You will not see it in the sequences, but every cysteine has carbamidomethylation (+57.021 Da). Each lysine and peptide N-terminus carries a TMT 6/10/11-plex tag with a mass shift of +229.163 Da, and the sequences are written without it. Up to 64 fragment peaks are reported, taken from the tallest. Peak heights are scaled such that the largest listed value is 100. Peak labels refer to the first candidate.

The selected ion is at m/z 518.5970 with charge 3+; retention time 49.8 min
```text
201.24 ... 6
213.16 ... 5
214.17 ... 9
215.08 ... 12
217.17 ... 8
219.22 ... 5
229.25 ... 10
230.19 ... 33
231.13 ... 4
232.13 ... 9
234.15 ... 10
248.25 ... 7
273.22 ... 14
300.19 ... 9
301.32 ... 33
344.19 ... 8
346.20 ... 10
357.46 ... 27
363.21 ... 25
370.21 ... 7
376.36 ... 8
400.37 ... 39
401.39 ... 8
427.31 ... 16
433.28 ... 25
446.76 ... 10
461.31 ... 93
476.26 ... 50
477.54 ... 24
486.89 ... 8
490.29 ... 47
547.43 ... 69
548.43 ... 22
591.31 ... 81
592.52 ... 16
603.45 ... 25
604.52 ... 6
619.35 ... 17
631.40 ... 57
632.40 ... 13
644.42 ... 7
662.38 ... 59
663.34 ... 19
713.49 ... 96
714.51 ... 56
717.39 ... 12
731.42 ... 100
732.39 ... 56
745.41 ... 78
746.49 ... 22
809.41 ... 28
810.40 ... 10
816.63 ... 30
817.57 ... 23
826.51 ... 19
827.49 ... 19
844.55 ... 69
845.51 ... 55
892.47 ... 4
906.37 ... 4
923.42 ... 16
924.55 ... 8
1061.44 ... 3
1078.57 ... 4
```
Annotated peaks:
214.17,y2-H2O
232.13,y2
273.22,a1
301.32,b1
346.20,y3-NH3
363.21,y3
433.28,a2
446.76,b6^2
461.31,b2
476.26,y4
490.29,a3
547.43,y10^2
591.31,y5
631.40,b4
632.40,b4 M+1
644.42,y6-H2O
662.38,y6
663.34,y6 M+1
717.39,a5
745.41,b5
746.49,b5 M+1
809.41,y7
810.40,y7 M+1
892.47,b6
906.37,y8-NH3
923.42,y8
924.55,y8 M+1
1061.44,b8-NH3
1078.57,b8
Hits:
1. ACGLNFADLMGR (confidence 0.99)
Monoisotopic mass: 1552.7693 Da
Error: -0.1 ppm
Bond coverage: 9 of 11
Organism: Mus musculus
Observed mass: 1552.769 Da

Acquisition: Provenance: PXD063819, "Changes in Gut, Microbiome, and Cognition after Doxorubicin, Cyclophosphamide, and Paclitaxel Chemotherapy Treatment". Origin (species): Mus musculus. The proteins had been digested by trypsin. The peptides were measured on Orbitrap Eclipse. Expect fragment mass errors of up to 0.5 m/z.